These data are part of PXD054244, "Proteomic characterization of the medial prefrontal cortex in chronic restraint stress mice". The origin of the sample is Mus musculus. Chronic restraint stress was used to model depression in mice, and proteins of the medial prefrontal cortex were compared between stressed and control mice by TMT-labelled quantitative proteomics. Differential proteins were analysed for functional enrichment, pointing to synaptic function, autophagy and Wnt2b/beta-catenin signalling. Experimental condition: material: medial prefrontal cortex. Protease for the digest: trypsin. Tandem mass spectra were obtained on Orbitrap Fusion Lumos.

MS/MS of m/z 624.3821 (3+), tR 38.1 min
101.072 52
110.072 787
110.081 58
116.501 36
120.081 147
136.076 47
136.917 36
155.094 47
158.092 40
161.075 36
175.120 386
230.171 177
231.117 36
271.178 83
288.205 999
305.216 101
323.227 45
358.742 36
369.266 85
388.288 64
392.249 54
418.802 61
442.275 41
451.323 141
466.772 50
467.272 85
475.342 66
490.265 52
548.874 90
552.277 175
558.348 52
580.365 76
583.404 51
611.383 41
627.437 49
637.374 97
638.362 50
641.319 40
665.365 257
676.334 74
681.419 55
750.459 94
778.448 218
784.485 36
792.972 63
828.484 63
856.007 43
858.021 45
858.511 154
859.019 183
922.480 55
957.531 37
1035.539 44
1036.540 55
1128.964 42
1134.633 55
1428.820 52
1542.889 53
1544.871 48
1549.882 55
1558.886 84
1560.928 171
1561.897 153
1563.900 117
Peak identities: imm F at 120.081, y1-17 at 158.092, y1 at 175.120, y2-17 at 271.178, y2 at 288.205, whole tag at 305.216, b1^2 at 369.266, b2^2 at 418.802, b3^2 at 475.342, y4 at 490.265, b4^2 at 548.874, y6 at 676.334, y8 at 922.480, y9 at 1035.539, y9+i at 1036.540, y10 at 1134.633
Candidate: (+304.21)-K(+304.21)VLFVGESDIR, 0.99
Molecular formula: C73[13C]14H145N17[15N]4O23; Monoisotopic mass: 1870.1173 Da; Mass error: +3.8 ppm; Explained intensity: 35%; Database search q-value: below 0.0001; From protein: HCLS1-binding protein 3 (Hs1bp3, Q3TC93); Protein positions: 96-106
Probably co-isolated: (+304.21)-SC(+57.02)LLHQFTEK(+304.21) (3+), giving y1 at 451.323, y2 at 580.365, b3 at 665.365, y3 at 681.419, b4 at 778.448, y4 at 828.484